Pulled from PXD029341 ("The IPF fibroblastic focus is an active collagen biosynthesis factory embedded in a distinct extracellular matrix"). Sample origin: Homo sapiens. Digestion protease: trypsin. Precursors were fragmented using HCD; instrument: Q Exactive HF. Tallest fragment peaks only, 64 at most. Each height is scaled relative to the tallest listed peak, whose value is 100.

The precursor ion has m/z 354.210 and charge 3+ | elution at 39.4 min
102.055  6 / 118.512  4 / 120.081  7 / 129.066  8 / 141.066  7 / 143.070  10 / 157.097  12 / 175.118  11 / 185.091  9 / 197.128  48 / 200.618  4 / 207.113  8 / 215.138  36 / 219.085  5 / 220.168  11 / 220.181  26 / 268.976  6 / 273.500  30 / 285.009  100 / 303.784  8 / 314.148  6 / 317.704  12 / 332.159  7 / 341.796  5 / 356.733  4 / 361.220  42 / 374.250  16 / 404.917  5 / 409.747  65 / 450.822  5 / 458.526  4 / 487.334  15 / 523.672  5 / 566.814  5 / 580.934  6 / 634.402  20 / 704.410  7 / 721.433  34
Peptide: ELPSFLGK[+14.0157]R (confidence 90%)
Modifications: methylation on K8; Chemical formula: C49H81N13O13; Theoretical neutral mass: 1059.6077 Da; Intensity explained: 54%; Backbone bonds with an ion: 6 of 8; Protein: Protein S100-A4 (S100A4, P26447); Residues: 41-49; Taxon: Homo sapiens; Measured neutral mass: 1059.608 Da; Residues whose order the peaks leave open: E1-L2, G7-K8
Annotated peaks: a1 102.055, Imm-F 120.081, internal PS-CO 157.097, y1 175.118, internal PS 185.091, a2 215.138, y7³⁺ 273.500, internal PSF-H2O 314.148, y5²⁺ 317.704, internal PSF 332.159, y6²⁺ 361.220, y3 374.250, y7²⁺ 409.747, y4 487.334, y5 634.402, y6-NH3 704.410, y6 721.433